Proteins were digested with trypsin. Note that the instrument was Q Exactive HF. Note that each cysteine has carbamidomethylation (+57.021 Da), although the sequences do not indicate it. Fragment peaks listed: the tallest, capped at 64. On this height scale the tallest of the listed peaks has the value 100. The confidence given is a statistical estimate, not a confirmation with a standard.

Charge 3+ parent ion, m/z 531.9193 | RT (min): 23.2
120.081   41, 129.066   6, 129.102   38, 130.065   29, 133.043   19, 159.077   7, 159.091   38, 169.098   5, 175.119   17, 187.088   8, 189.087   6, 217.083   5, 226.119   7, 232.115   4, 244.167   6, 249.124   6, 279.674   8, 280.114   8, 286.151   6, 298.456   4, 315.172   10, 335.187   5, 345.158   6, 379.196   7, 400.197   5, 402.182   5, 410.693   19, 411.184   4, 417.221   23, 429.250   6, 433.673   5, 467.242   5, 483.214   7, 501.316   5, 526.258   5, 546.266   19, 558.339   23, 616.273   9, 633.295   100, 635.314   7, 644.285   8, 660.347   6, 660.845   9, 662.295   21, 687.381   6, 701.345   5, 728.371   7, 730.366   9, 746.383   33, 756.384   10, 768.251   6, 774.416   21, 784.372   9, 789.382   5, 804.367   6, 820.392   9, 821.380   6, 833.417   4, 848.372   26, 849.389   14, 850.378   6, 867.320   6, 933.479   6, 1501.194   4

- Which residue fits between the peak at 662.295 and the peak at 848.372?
  Between the peaks lies a gap of 186.077, matching tryptophan (W), for which the residue mass is 186.079.

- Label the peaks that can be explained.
  y_1 +R (175.119) | y_3 +NQ (417.221) | y_4 +E (546.266) | y_5 +S (633.295) | y_6 +L (746.383) | b_2 +AG (129.066) | b_6 (662.295) | b_7 +W (848.372) | y_2-NH3 (286.151) | y_3-NH3 (400.197) | y_5-NH3 (616.273) | y_6-H2O (728.371) | b_6-H2O (644.285) | b_7-CH4SO (784.372) | int. SE-CO (189.087) | int. SE (217.083) | W immonium (159.091)

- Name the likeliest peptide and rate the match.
  AGM(ox)RETWLSENQR (0.99)

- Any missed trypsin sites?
  1, after R4.